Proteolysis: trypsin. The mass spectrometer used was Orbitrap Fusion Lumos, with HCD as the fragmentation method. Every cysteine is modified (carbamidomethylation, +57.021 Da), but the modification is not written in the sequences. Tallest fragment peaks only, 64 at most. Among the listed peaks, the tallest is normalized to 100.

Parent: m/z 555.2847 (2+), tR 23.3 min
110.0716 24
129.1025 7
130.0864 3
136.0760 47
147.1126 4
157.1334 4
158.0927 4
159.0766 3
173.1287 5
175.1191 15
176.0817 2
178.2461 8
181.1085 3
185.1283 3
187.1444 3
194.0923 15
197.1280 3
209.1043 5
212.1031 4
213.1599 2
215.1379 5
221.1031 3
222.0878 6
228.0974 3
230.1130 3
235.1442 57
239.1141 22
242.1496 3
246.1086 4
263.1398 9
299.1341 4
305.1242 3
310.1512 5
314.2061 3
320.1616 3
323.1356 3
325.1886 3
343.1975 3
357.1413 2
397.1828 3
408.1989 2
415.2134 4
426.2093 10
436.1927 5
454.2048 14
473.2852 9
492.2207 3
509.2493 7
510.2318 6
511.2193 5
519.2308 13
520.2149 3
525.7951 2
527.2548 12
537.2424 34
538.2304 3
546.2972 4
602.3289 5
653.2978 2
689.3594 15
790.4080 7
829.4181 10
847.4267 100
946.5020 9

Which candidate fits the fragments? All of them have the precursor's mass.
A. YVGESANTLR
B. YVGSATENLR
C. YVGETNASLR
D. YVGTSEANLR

D, that is, YVGTSEANLR. Count the b and y ions that match: 6 for A, 6 for B, 6 for C and 9 for D.

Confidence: 0.99
What each peak is:
imm(Y): 136.08
y1-NH3: 158.09
GT internal: 159.08
y1: 175.12
GTS-H2O internal: 228.10
a2: 235.14
GTS internal: 246.11
b2: 263.14
b3: 320.16
y8-H2O++: 415.21
y4: 473.29
y5: 602.33
y6: 689.36
y7: 790.41
y8-H2O: 829.42
y8: 847.43
y9: 946.50